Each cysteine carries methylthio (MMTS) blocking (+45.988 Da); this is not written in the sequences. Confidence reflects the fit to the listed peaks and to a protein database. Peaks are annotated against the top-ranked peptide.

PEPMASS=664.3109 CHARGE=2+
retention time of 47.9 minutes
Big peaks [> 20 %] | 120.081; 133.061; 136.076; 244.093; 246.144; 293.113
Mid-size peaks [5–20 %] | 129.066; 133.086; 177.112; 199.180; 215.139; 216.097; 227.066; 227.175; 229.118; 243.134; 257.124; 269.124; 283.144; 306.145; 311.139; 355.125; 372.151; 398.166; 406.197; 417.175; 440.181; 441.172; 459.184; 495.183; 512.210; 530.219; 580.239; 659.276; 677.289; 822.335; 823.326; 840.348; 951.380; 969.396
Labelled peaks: 133.061: y1 +N, 246.144: y2 +L, 244.093: b2 +DQ, 372.151: b3 +Q, 459.184: b4 +S, 530.219: b5 +A, 677.289: b6 +F, 840.348: b7 +Y, 969.396: b8 +E, 229.118: y2-NH3, 227.066: b2-NH3, 355.125: b3-NH3, 441.172: b4-H2O, 512.210: b5-H2O, 659.276: b6-H2O, 822.335: b7-H2O, 823.326: b7-NH3, 951.380: b8-H2O, 216.097: a2, 199.180: int(IL-CO), 215.139: int(EI-CO), 227.175: int(IL), 243.134: int(EI), 257.124: int(QQ), 283.144: int(FY-CO), 293.113: int(YE), 306.145: int(SAF), 311.139: int(FY), 406.197: int(YEI), 440.181: int(FYE), 120.081: imm F, 136.076: imm Y
Candidate peptides:
  DQQSAFYEILN, 0.99
Molecular formula: C59H86N14O21 | Precursor mass error: -1.5 ppm | Intensity explained: 90% | Protein's organism: Staphylococcus aureus | Observed mass: 1326.607 Da | Specificity: one end was not made by the enzyme

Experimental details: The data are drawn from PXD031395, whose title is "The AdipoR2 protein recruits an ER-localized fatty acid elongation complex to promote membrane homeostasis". The study's record names Caenorhabditis elegans and Homo sapiens. Anti-HA co-immunoprecipitation proteomics to find interaction partners of the membrane fluidity regulators AdipoR2 (HA-tagged, stably expressed in HEK293 cells, with or without palmitic acid) and its C. elegans homolog PAQR-2 (endogenously HA-tagged). Tagged samples were compared with untagged controls in two independent rounds per organism. Sample conditions: strain: HEK293; material: cells; extract: anti-HA immunoprecipitate; method: Q Exactive HF, HCD. Protease for the digest: trypsin. Dissociation method: HCD.